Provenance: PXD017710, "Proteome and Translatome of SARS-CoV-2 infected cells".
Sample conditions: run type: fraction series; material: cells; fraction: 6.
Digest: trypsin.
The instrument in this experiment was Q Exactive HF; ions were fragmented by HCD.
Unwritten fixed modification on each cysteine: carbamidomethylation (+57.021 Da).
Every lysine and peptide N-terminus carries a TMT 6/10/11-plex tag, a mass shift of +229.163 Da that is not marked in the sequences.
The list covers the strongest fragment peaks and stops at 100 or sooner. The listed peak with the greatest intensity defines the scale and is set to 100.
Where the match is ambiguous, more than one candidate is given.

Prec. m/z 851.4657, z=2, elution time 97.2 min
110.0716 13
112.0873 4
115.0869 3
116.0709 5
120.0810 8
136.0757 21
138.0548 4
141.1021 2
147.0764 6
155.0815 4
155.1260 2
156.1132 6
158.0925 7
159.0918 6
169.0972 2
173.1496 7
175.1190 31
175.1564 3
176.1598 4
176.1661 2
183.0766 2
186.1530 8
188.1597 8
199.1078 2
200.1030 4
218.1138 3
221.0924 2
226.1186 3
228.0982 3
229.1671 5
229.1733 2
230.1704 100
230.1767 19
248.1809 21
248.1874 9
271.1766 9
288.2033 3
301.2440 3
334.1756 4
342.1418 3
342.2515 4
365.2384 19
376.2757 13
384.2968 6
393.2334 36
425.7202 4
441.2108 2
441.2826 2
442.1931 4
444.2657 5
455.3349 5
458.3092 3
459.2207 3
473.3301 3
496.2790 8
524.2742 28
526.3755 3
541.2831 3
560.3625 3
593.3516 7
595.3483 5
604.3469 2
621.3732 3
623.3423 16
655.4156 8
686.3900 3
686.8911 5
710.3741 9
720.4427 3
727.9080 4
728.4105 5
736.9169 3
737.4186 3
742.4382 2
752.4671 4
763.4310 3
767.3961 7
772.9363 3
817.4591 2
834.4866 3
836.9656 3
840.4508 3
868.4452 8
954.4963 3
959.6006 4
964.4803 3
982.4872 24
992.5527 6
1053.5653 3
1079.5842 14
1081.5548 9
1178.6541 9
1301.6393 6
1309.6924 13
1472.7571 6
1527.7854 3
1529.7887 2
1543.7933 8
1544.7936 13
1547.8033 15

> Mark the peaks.
- 230.1704: cleaved tag
- 393.2334: b1
- 175.1190: y1
- 524.2742: b2
- 982.4872: b7
- 136.0757: Y immonium
- 365.2384: a1
- 623.3423: b3
- 1079.5842: y10
- 1309.6924: y12
- 1178.6541: y11
- 271.1766: y2-NH3
- 710.3741: b4
- 1081.5548: b8
- 868.4452: b6
- 496.2790: a2
- 767.3961: b5
- 158.0925: y1-NH3
- 992.5527: y9
- 1301.6393: b10
- 595.3483: a3
- 334.1756: int. YGI
- 112.0873: R-NH3 immonium
- 954.4963: a7
- 288.2033: y2
- 458.3092: y4
- 834.4866: y7
- 1053.5653: a8
- 840.4508: a6
- 621.3732: y5
- 720.4427: y6
- 964.4803: b7-H2O
- 221.0924: int. YG
- 604.3469: y5-NH3
- 817.4591: y7-NH3
- 441.2826: y4-NH3

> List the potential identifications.
YMVSGTNVYGILR (0.99)

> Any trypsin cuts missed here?
No site was missed.

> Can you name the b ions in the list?
b1, b2, b3, b4, b5, b6, b7, b8 and b10.

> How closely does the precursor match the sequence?
The m/z should be 851.4634 in theory, so the error is +2.7 ppm.